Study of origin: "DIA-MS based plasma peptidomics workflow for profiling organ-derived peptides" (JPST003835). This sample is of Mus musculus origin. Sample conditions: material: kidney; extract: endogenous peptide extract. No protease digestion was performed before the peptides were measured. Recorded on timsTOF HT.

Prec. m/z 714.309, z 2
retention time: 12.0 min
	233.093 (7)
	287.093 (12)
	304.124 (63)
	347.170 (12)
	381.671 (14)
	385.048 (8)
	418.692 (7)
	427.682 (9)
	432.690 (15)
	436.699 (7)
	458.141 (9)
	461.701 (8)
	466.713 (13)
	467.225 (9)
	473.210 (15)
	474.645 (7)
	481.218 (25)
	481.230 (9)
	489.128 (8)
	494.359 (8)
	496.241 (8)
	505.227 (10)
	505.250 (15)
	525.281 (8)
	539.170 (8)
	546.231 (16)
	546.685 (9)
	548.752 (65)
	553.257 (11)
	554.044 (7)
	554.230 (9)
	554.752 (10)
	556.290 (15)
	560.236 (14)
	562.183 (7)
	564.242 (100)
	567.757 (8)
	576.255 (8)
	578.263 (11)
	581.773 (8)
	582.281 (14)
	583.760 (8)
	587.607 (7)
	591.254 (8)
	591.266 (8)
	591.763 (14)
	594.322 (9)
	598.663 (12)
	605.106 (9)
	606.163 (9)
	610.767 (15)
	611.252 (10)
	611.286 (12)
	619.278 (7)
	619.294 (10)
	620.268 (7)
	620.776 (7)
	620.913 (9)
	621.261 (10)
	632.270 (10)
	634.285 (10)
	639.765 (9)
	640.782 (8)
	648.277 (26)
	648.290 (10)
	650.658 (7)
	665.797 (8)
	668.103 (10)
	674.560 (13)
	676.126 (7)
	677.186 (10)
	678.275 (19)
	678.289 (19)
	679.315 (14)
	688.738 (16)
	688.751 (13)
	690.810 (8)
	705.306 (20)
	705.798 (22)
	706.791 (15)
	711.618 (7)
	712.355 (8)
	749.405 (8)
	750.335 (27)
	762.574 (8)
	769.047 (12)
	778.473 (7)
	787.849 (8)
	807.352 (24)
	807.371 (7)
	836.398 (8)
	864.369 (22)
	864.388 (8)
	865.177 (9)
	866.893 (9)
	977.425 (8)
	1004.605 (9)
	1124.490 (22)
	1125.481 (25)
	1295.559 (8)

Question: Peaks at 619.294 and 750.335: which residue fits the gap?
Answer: The residue matching the gap of 131.041 is methionine (M), residue mass 131.040.

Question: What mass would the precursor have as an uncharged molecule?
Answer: (m/z − 1.00728) × 2 = 1426.603 Da.

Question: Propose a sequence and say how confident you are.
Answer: FGGSRNMGGPYGGGN
How sure: firm

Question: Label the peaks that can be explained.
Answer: 287.093: y4-17 | 304.124: y4 | 432.690: b9^2 | 481.218: b10^2 | 505.250: b5 | 554.230: b11-17^2 | 564.242: y6 | 583.760: y12^2 | 591.266: b12^2 | 610.767: b13-18^2 | 611.252: b13-17^2 | 619.294: b6 | 621.261: y7 | 632.270: y14-17^2 | 639.765: b14-17^2 | 640.782: y14^2 | 648.277: b14^2 | 678.289: y8 | 705.306: parent-18^2 | 705.798: parent-17^2 | 750.335: b7 | 807.352: b8 | 864.369: b9 | 1124.490: b11 | 1295.559: b14

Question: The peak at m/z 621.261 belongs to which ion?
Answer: At m/z 621.261 the ion is y7, which denotes the last 7 residues (GPYGGGN), charge 1+.

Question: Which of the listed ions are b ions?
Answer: b5, b6, b7, b8, b9, b10, b11, b12 and b14.